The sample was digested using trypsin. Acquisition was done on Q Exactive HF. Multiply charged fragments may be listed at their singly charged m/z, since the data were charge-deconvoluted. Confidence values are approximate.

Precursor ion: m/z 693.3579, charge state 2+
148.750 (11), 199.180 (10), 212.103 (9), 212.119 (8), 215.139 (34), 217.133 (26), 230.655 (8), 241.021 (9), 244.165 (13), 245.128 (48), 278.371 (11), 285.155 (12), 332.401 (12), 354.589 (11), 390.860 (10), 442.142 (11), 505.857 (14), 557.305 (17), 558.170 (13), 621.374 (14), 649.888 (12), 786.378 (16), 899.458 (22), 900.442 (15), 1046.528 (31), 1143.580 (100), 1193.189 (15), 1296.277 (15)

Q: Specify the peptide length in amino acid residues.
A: Peptide length = 12 residues.

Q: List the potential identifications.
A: EIPFINDQANPK
Probability correct: 0.99

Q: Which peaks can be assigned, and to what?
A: 1143.58 y10+ | 245.13 internal PF | 215.14 a2+ | 1046.53 y9+ | 217.13 internal PF-CO | 899.46 y8+ | 557.31 y5+ | 786.38 y7+ | 244.17 y2+ | 212.10 internal NP

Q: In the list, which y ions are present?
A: y2, y5, y7, y8, y9 and y10.